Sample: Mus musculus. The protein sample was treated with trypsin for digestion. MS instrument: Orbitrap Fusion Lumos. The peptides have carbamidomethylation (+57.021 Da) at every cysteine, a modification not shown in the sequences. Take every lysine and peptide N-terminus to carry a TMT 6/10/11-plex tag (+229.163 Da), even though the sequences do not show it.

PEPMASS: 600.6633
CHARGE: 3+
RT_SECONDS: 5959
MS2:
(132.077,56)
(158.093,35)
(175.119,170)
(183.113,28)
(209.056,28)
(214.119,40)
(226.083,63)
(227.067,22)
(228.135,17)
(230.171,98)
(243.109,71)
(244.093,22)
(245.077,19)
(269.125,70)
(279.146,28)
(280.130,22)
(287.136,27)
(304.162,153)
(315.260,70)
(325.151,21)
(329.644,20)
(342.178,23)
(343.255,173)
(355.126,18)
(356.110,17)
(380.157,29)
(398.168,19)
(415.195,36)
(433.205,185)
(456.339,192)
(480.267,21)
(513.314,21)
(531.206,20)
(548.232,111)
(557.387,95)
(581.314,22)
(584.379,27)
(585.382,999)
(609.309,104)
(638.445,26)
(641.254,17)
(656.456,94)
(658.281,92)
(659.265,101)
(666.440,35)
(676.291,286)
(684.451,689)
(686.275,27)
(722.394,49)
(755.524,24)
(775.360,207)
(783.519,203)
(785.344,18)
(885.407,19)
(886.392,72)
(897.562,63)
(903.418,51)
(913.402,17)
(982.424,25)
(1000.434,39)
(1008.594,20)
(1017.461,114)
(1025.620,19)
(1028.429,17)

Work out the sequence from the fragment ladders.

With a charge of 3+, the precursor at m/z 600.6633 amounts to 1798.968 Da as a neutral molecule.

y series read C-terminus first; origin at water plus a proton (19.018):
y1 175.119: +156.101 = R
y2 304.162: +129.043 = E
y3 433.205: +129.043 = E
y4 548.232: +115.027 = D
y5 676.291: +128.059 = Q
y6 775.360: +99.069 = V
y7 903.418: +128.058 = Q
y8 1017.461: +114.043 = N
MH+ exceeds the last y ion by 782.51, corresponding to an unread stretch

b-ion series, N-terminus onward, starting at 1.007 (a proton):
b1 343.255: +342.248 = L/I with the terminal +229.16
b2 456.339: +113.084 = L/I
b3 585.382: +129.043 = E
b4 684.451: +99.069 = V
b5 783.519: +99.068 = V
b6 897.562: +114.043 = N
b7 1025.620: +128.058 = Q

The peptide that matches is ILEVVNQVQDEER, with a calculated mass of 1798.963 Da. The ladders do not distinguish L from I.

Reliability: 99%
Fragment ions: [(585.382, "b3"), (684.451, "b4"), (676.291, "y5"), (775.360, "y6"), (783.519, "b5"), (456.339, "b2"), (433.205, "y3"), (343.255, "b1"), (175.119, "y1"), (304.162, "y2"), (1017.461, "y8"), (548.232, "y4"), (659.265, "y5-NH3"), (230.171, "whole tag"), (557.387, "a3"), (656.456, "a4"), (658.281, "y5-H2O"), (886.392, "y7-NH3"), (243.109, "int NQ"), (315.260, "a1"), (897.562, "b6"), (903.418, "y7"), (214.119, "int VN"), (1000.434, "y8-NH3"), (415.195, "y3-H2O"), (158.093, "y1-NH3"), (666.440, "b4-H2O"), (287.136, "y2-NH3"), (755.524, "a5"), (342.178, "int VNQ"), (227.067, "int DE-H2O"), (244.093, "int QD"), (531.206, "y4-NH3"), (329.644, "y5-H2O²⁺"), (1008.594, "b7-NH3"), (885.407, "y7-H2O"), (245.077, "int DE"), (1025.620, "b7"), (228.135, "int QV")]